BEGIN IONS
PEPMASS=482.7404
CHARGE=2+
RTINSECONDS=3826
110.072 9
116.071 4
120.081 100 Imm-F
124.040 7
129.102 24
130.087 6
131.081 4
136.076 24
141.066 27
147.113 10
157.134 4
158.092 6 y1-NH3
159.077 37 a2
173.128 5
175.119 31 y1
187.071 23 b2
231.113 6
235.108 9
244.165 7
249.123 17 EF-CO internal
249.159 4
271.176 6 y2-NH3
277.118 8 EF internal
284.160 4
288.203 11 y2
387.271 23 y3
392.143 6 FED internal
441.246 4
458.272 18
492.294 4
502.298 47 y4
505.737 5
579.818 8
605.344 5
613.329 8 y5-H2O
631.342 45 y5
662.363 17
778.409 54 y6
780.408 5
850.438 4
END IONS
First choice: GEFEDVLR
Posterior probability: 99%
Elemental formula: C42H65N11O15
Calculated monoisotopic mass: 963.4662 Da
Bond coverage: 6 of 7
Protein match: Calponin-homology (CH) domain-containing protein (GEV33_008924, A0A8J6HGR7)
Protein positions: 27-34
Precursor neutral mass: 963.466 Da

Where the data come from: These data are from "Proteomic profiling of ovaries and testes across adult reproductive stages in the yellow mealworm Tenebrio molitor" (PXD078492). The sample analysed here came from Tenebrio molitor. Protein cleavage by trypsin. Setup: Q Exactive HF, HCD.